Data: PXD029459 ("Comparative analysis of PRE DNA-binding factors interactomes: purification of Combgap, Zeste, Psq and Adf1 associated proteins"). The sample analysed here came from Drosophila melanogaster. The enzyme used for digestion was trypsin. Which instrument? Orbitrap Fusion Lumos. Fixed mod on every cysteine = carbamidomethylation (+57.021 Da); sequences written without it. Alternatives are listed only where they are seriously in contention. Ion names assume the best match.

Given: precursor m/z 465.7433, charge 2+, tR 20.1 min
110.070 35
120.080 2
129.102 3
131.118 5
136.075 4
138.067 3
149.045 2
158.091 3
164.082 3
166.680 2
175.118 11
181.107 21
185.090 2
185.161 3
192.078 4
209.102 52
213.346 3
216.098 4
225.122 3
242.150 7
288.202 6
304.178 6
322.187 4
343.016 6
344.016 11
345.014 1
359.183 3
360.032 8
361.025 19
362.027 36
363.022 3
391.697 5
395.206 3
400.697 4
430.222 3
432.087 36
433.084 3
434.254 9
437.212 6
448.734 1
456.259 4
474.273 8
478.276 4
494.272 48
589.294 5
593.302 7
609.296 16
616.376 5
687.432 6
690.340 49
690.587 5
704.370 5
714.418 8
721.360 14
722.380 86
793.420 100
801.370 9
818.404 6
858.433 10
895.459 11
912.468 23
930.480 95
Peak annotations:
110.070  imm. H
136.075  imm. Y
158.091  y1-NH3
175.118  y1
181.107  a2
209.102  b2
304.178  b3-H2O
322.187  b3
395.206  y3
437.212  b4
494.272  y4
593.302  b6
609.296  y5
704.370  y6-H2O
722.380  y6
793.420  y7
930.480  precursor
ID: HAIDVGYR - favoured, 80%; HALDVGYR - outside chance, 15%
I/L variants: identical fragment masses.